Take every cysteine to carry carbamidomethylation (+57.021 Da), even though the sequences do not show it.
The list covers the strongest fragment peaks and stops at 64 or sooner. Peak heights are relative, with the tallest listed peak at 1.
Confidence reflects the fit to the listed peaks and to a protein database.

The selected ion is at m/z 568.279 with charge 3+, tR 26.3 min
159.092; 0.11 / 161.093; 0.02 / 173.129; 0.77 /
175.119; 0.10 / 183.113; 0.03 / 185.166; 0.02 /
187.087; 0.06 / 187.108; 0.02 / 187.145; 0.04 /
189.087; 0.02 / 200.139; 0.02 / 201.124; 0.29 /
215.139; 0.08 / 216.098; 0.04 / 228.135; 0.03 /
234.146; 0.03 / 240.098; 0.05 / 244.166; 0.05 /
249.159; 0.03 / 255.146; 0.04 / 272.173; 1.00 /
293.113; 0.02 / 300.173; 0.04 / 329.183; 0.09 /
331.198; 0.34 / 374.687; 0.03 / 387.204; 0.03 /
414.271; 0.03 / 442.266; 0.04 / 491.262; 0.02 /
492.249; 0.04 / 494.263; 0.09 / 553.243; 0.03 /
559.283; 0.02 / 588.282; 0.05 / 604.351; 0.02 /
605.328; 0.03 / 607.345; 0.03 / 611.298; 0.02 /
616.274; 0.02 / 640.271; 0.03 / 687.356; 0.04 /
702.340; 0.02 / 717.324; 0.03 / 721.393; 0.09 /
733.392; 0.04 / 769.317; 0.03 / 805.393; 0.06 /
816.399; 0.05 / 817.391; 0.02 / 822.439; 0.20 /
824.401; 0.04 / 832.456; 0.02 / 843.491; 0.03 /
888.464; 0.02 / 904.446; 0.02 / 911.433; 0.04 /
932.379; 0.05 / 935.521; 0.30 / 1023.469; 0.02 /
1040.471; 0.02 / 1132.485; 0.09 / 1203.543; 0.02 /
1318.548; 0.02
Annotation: 159.092: immonium W | 175.119: y1+ | 255.146: y2-NH3+ | 272.173: y2+ | 300.173: b2+ | 387.204: b3+ | 588.282: y5+ | 702.340: y12++ | 824.401: y7+ | 911.433: y8+ | 1023.469: y9-NH3+ | 1040.471: y9+ | 1203.543: y10+
Best candidate: IWSIYESHVSNDPR 0.99
PTMs: none
Intensity explained: 30%
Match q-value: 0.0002
Observed mass: 1701.815 Da
Residues whose order the peaks leave open: I1-W2, H8-V9, S10-D12
Probably mixed in: TVITNLYPSK (2+, m/z 568.32): 201.124: b2+ | 234.146: y2+ | 331.198: y3+ | 494.263: y4+ | 607.345: y5+ | 721.393: y6+ | 822.439: y7+ | 935.521: y8+

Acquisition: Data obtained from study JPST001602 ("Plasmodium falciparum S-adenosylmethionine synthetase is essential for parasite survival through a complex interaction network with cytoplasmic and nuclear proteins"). Recorded for this sample: organism: Plasmodium falciparum; strain: NF54; extract: streptavidin pull-down of biotinylated proteins; method: nanoLC-MS/MS Orbitrap Exploris 480 DDA positive mode. The digesting enzyme was trypsin. Frag. method: HCD.